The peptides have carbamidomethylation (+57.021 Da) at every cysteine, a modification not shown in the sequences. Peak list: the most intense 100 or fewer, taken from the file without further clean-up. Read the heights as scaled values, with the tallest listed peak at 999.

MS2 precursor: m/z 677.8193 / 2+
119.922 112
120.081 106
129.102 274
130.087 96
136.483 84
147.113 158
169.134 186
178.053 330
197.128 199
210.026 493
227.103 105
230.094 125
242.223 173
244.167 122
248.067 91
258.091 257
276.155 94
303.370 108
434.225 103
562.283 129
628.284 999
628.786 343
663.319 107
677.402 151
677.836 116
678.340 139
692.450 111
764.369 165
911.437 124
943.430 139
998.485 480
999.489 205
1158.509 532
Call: VPCSFTTGATGEK - confident, 99%
Chemical formula: C57H91N15O21S
Theoretical neutral mass: 1353.6235 Da
Intensity explained: 63%
Cleavages seen: 7 of 12
Peak annotations: 628.284 y12^2, 1158.509 y11, 998.485 y10, 628.786 y12^2 M+1, 129.102 y1-H2O, 258.091 internal-PC, 999.489 y10 M+1, 197.128 b2, 169.134 a2, 147.113 y1, 562.283 y6, 230.094 internal-PC-CO, 120.081 imm. F, 434.225 y4, 130.087 y1-NH3, 276.155 y2, 248.067 internal-CS

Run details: Proteolysis: trypsin. Peptides were fragmented with HCD and the spectra were recorded on Q Exactive.